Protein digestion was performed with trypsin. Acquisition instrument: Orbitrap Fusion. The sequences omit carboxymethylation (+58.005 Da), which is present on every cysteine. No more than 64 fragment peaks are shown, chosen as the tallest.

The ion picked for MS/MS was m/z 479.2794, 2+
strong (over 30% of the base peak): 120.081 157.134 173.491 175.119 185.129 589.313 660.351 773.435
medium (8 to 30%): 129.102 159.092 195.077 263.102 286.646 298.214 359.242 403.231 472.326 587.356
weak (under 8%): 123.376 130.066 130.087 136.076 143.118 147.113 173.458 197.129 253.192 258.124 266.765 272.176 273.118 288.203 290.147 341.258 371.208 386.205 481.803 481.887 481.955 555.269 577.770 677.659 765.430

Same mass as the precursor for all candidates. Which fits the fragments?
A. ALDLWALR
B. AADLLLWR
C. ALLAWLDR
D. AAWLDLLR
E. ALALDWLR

C (ALLAWLDR). Compare the matched b and y ions: 5 for A, 2 for B, 8 for C, 2 for D and 5 for E.

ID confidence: very strong, 99%
Peaks accounted for:
| m/z | ion |
|---|---|
| 157.134 | a2 |
| 660.351 | y5 |
| 773.435 | y6 |
| 589.313 | y4 |
| 185.129 | b2 |
| 175.119 | y1 |
| 403.231 | y3 |
| 298.214 | b3 |
| 159.092 | immonium W |
| 286.646 | y4-NH3^2 |
| 290.147 | y2 |
| 371.208 | internal-LAW |
| 765.430 | b7-H2O |
| 258.124 | internal-AW |
| 386.205 | y3-NH3 |
| 273.118 | y2-NH3 |